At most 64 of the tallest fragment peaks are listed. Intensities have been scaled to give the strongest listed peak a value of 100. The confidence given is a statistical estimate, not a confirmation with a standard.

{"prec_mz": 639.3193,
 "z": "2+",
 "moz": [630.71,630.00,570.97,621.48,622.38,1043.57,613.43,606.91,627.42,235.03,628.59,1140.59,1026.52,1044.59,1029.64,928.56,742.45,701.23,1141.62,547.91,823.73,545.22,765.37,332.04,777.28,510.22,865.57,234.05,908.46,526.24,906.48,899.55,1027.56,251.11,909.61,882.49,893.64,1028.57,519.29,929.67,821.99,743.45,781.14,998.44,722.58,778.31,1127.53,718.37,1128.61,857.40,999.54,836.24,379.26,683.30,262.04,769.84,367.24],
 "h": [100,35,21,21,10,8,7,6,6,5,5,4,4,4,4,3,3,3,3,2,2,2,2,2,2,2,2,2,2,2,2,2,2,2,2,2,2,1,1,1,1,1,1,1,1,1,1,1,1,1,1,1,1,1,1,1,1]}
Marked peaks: precursor-H2O++ = 630.71 | y10++ = 570.97 | y9 = 1043.57 | b2 = 235.03 | y10 = 1140.59 | y9-NH3 = 1026.52 | y9 isotope = 1044.59 | y8 = 928.56 | y6 = 742.45 | y10 isotope = 1141.62 | y9-NH3 isotope = 1027.56 | y8 isotope = 929.67 | y6 isotope = 743.45
Likeliest peptide: HPDADSLYVEK(+4), probability 0.99
Modified residues: a SILAC label on K11 | Elemental formula: C56H80[2H]4N14O20 | Theoretical neutral mass: 1276.6237 Da | Mass error: +0.2 ppm | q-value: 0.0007 | Protein: Tyrosine--tRNA ligase, cytoplasmic (YARS1, P54577) | Organism: Homo sapiens | Stretches of unproven order: A4-D5, S6-K11

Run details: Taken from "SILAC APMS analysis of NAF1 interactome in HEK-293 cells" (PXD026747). The sample comes from Homo sapiens. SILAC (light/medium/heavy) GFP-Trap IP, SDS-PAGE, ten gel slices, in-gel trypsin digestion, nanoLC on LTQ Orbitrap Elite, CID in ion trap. Experimental condition: strain: Flp-In T-REx 293; material: cells; time: 3 h induction. The protease used was trypsin. Mass spectrometer used: LTQ Orbitrap Elite. Fragments were measured at unit resolution, so match them within 0.5 m/z.